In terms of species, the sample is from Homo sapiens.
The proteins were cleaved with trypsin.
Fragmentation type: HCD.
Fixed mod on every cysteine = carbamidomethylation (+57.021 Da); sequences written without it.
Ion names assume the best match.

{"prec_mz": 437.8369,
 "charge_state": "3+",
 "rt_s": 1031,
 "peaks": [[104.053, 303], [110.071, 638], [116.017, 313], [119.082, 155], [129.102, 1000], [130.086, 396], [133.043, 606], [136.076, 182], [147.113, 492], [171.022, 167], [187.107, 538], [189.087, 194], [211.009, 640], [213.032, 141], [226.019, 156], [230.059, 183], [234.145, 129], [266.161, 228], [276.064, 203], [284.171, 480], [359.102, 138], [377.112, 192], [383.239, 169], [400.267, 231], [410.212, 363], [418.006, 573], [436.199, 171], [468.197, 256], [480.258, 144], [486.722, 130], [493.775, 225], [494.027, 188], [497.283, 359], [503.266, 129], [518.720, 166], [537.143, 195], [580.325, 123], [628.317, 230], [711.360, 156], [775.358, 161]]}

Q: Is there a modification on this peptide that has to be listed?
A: Yes, list oxidation on M5.

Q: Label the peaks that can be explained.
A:
imm(M)	104.05
imm(H)	110.07
y1-H2O	129.10
y1-NH3	130.09
a1	133.04
y1	147.11
y2-H2O	266.16
b2	276.06
y2	284.17
b3-H2O	359.10
b3	377.11
y3	383.24
y7-CH4SO^2+	436.20
y7^2+	468.20
y4-NH3	480.26
y8-CH4SO^2+	486.72
y4	497.28
y8^2+	518.72
b4	537.14
y5	628.32
y6-CH4SO	711.36
y6	775.36

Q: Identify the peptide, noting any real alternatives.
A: CDTCM[Oxidation]MNVHK [high, 85%] or CDTCMM[Oxidation]NVHK [very low, 10%]
The fragments leave the site open.

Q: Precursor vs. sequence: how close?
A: Against the calculated m/z of 437.8365, the error is +1.0 ppm.